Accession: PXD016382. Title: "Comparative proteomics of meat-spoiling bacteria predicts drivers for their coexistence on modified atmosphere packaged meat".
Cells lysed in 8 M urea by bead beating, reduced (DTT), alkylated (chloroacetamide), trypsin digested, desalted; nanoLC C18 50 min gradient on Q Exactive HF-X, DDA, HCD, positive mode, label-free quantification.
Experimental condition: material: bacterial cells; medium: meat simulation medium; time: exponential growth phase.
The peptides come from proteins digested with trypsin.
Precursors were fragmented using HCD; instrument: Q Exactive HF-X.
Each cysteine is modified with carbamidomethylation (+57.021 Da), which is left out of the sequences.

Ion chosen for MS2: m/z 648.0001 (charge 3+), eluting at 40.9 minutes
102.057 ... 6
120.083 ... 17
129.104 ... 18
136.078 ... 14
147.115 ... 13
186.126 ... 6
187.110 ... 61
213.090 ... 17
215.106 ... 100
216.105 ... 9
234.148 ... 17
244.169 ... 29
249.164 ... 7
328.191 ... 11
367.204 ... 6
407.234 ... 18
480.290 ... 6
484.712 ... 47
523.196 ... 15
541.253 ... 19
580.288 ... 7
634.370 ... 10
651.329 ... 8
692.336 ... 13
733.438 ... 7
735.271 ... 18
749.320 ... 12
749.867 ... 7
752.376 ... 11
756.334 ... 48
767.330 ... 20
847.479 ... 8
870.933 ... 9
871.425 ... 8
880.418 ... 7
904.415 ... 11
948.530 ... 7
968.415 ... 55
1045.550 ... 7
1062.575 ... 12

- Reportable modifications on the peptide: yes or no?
  None.

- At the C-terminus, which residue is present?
  Residue: lysine (K).

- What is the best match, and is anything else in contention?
    DGKYSDTINTNVQVYPK: 99%

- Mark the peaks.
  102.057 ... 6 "unknown"
120.083 ... 17 "unknown"
129.104 ... 18 "y1-H2O"
136.078 ... 14 "imm. Y"
147.115 ... 13 "y1"
186.126 ... 6 "unknown"
187.110 ... 61 "unknown"
213.090 ... 17 "unknown"
215.106 ... 100 "unknown"
216.105 ... 9 "unknown"
234.148 ... 17 "unknown"
244.169 ... 29 "y2"
249.164 ... 7 "unknown"
328.191 ... 11 "unknown"
367.204 ... 6 "unknown"
407.234 ... 18 "y3"
480.290 ... 6 "unknown"
484.712 ... 47 "unknown"
523.196 ... 15 "unknown"
541.253 ... 19 "unknown"
580.288 ... 7 "unknown"
634.370 ... 10 "y5"
651.329 ... 8 "unknown"
692.336 ... 13 "unknown"
733.438 ... 7 "y6"
735.271 ... 18 "unknown"
749.320 ... 12 "b7-H2O"
749.867 ... 7 "unknown"
752.376 ... 11 "unknown"
756.334 ... 48 "unknown"
767.330 ... 20 "b7"
847.479 ... 8 "y7"
870.933 ... 9 "unknown"
871.425 ... 8 "unknown"
880.418 ... 7 "b8"
904.415 ... 11 "unknown"
948.530 ... 7 "y8"
968.415 ... 55 "unknown"
1045.550 ... 7 "y9-NH3"
1062.575 ... 12 "y9"